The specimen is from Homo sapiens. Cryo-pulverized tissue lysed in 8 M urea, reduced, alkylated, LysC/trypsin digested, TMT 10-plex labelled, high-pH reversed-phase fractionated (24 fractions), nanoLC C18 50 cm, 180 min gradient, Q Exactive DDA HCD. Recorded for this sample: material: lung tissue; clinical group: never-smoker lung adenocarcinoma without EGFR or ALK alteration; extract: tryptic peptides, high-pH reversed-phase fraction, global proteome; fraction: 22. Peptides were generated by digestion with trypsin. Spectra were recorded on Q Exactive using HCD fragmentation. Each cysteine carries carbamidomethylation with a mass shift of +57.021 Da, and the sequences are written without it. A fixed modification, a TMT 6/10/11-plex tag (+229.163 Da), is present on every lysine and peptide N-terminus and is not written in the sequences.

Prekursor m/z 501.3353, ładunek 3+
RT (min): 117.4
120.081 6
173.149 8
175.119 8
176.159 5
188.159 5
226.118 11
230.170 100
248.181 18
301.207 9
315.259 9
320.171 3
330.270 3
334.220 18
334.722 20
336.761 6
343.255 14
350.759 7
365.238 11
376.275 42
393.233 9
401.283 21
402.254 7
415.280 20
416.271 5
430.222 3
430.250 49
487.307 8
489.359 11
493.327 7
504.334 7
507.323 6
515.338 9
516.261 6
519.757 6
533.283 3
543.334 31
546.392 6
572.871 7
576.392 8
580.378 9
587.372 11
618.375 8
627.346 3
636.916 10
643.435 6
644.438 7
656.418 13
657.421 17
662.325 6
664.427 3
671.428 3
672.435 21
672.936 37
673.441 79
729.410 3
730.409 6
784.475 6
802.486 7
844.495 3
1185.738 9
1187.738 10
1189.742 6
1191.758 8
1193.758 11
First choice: LKEPSLK
Match confidence: possible, 60%
Competing matches: LKEPSIK [unlikely, 35%]
Precursor neutral mass: 1500.984 Da
Annotated peaks, taking the likeliest candidate: {"230.170": "intact tag", "315.259": "a1", "343.255": "b1", "350.759": "b2(2+)", "376.275": "y1", "393.233": "y5-NH3(2+)", "415.280": "b3(2+)", "489.359": "y2", "507.323": "b5(2+)", "576.392": "y3", "580.378": "y6(2+)", "656.418": "y4-NH3", "673.441": "y4", "784.475": "y5-H2O", "802.486": "y5"}